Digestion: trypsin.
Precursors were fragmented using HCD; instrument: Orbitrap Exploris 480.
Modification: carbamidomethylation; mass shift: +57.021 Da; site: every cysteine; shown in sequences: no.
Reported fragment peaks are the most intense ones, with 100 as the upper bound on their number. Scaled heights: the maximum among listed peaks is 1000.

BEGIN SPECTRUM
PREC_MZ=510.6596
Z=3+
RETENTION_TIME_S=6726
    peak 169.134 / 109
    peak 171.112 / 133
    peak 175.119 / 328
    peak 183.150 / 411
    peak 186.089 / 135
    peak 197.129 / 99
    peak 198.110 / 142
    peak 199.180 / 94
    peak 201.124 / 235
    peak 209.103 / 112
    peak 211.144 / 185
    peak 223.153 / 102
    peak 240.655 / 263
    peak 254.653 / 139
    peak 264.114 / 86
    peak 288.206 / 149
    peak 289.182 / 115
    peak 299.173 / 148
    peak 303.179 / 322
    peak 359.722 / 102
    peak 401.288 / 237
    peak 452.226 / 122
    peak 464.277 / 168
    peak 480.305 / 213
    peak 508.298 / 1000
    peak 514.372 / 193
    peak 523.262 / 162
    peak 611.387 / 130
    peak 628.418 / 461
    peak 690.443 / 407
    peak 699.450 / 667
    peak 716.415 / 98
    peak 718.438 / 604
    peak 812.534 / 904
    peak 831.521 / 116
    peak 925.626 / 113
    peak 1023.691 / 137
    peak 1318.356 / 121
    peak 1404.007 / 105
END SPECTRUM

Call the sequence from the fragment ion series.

Charge 3+ and m/z 510.6596 put the neutral mass of the precursor at 1528.957 Da.

Start at 19.018 (water plus a proton) and follow the y series from the C-terminus:
y1 175.119: +156.101 = R
y2 288.206: +113.087 = L/I
y3 401.288: +113.082 = L/I
y4 514.372: +113.084 = L/I
y5 628.418: +114.046 = N
y6 699.450: +71.032 = A
y7 812.534: +113.084 = L/I
y8 925.626: +113.092 = L/I
Gap between the last y ion and the whole peptide (MH+): 604.34 = a stretch that the mass alone does not identify

The b series goes from the N-terminus, and its starting value is a proton (1.007):
b ion 508.298: +507.291 = a stretch that the mass alone does not identify
b ion 718.438: +210.140 = a gap, perhaps L/I + P
b ion 831.521: +113.083 = L/I

The complement of y 925.626 lies 97.05 from b 508.298: P

Combined: (507.291 Da)PLLANLLLR. These steps give only the mass of each gap. Each L may be isoleucine.

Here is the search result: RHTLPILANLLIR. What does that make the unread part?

Gap 507.291 -> RHTL (507.292)
Calculated mass 1528.957 Da; observed 1528.957 Da.

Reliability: secure, 99%
Assigned peaks:
mz,ion
175.119,y1
288.206,y2
401.288,y3
514.372,y4
628.418,y5
699.450,y6
812.534,y7
925.626,y8
198.110,b3^2
508.298,b4
254.653,b4^2
303.179,b5^2
718.438,b6
359.722,b6^2
831.521,b7
611.387,y5-NH3
480.305,a4
690.443,a6
183.150,internal LP-CO
186.089,internal AN
211.144,internal LP
299.173,internal LAN